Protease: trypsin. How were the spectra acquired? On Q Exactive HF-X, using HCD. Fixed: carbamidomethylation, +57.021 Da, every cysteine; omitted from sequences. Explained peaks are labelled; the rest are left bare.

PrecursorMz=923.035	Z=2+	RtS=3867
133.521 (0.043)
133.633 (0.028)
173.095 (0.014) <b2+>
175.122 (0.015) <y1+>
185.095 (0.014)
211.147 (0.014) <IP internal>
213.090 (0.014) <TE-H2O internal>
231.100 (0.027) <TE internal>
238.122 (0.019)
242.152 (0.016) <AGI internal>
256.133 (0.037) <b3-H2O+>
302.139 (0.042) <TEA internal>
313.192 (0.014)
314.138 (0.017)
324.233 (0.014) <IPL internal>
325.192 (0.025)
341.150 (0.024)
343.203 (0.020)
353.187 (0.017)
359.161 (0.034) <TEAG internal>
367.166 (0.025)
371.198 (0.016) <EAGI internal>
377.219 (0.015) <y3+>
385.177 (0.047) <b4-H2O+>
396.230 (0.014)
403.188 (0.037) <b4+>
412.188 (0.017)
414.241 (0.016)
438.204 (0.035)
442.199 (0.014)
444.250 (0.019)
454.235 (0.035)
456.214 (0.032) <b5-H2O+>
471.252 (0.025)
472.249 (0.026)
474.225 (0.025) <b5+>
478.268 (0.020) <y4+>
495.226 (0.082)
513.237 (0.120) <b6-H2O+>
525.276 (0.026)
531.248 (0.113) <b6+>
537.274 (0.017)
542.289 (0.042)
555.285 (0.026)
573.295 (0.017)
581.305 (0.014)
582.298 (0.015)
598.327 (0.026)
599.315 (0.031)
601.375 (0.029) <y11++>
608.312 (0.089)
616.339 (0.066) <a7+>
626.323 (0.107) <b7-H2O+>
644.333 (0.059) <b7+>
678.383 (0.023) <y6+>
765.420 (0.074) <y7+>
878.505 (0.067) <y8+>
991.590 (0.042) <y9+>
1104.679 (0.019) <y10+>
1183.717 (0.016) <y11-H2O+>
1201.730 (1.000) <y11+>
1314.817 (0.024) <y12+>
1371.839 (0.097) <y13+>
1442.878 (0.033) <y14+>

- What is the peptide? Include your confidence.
  ATTEAGIPLLLSSLTTTR
Probability: 0.99

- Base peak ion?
  m/z 1201.730 is labelled y11+, which refers to the last 11 residues (PLLLSSLTTTR), charge 1+.